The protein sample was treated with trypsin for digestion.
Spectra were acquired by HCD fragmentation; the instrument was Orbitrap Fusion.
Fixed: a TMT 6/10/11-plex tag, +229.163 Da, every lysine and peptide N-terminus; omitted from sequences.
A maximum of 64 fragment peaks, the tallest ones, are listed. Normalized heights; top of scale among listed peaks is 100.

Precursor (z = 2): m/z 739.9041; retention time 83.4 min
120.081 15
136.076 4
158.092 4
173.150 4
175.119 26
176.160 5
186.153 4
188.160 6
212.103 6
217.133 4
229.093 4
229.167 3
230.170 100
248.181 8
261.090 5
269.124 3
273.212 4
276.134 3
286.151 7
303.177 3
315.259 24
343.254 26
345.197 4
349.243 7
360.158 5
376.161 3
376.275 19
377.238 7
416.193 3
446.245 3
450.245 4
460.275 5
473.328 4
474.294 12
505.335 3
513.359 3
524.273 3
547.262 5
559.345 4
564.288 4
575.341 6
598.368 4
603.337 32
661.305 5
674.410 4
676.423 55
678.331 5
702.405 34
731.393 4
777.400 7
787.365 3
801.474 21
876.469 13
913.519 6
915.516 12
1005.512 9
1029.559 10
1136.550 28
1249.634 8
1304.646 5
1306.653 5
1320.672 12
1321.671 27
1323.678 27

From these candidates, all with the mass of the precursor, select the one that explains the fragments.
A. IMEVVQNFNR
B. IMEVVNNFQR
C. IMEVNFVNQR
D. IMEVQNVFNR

B.

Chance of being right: 0.99
Peak identities: whole tag 230.170 | b(4) 702.405 | b(3) 603.337 | y(9) 1136.550 | y(1) 175.119 | b(1) 343.254 | a(1) 315.259 | b(5) 801.474 | F immonium 120.081 | y(7) 876.469 | b(6) 915.516 | b(2) 474.294 | b(7) 1029.559 | y(8) 1005.512 | y(6) 777.400 | y(2)-NH3 286.151 | a(3) 575.341 | internal MEV 360.158 | y(5)-NH3 661.305 | y(5) 678.331 | internal ME 261.090 | y(4)-NH3 547.262 | a(4) 674.410 | parent-NH3++ 731.393 | y(1)-NH3 158.092 | y(3) 450.245 | y(4) 564.288 | internal NN 229.093 | y(2) 303.177 | internal FQ 276.134 | internal NNF 376.161